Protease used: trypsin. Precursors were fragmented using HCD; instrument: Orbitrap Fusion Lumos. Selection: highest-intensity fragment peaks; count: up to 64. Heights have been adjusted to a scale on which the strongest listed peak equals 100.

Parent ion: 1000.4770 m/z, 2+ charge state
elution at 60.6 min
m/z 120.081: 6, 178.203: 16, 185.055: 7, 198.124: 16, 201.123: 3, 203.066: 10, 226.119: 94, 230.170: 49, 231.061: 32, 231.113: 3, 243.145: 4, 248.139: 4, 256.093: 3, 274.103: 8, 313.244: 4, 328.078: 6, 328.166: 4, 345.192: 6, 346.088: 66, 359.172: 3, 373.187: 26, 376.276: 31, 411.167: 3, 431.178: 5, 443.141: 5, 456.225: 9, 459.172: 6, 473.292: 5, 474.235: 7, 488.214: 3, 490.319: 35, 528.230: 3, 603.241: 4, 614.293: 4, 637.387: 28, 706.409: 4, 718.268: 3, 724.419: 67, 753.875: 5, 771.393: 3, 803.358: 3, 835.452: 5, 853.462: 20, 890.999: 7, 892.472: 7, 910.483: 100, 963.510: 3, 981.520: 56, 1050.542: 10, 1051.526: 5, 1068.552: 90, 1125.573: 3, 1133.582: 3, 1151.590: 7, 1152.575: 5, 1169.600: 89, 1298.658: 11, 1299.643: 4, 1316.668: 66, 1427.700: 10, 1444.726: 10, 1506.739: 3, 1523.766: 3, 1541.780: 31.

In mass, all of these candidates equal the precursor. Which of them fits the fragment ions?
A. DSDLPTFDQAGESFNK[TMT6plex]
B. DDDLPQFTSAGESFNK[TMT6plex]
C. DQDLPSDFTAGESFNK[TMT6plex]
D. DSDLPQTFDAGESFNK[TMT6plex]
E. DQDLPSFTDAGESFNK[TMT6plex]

It's B: DDDLPQFTSAGESFNK[TMT6plex].

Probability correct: 0.99
Identified fragments:
- imm. F, 120.081
- internal-PQ-CO, 198.124
- a2+, 203.066
- internal-PQ, 226.119
- cleaved tag, 230.170
- b2+, 231.061
- internal-GES-H2O, 256.093
- internal-GES, 274.103
- b3-H2O+, 328.078
- b3+, 346.088
- internal-PQF, 373.187
- y1+, 376.276
- a4+, 431.178
- b4+, 459.172
- y2-NH3+, 473.292
- internal-PQFT, 474.235
- y2+, 490.319
- y3+, 637.387
- y4-H2O+, 706.409
- y4+, 724.419
- y12++, 771.393
- y5-H2O+, 835.452
- y5+, 853.462
- y6-H2O+, 892.472
- y6+, 910.483
- y7-H2O+, 963.510
- y7+, 981.520
- y8-H2O+, 1050.542
- y8-NH3+, 1051.526
- y8+, 1068.552
- y9-H2O+, 1151.590
- y9-NH3+, 1152.575
- y9+, 1169.600
- y10-H2O+, 1298.658
- y10-NH3+, 1299.643
- y10+, 1316.668
- y11-NH3+, 1427.700
- y11+, 1444.726
- y12-H2O+, 1523.766
- y12+, 1541.780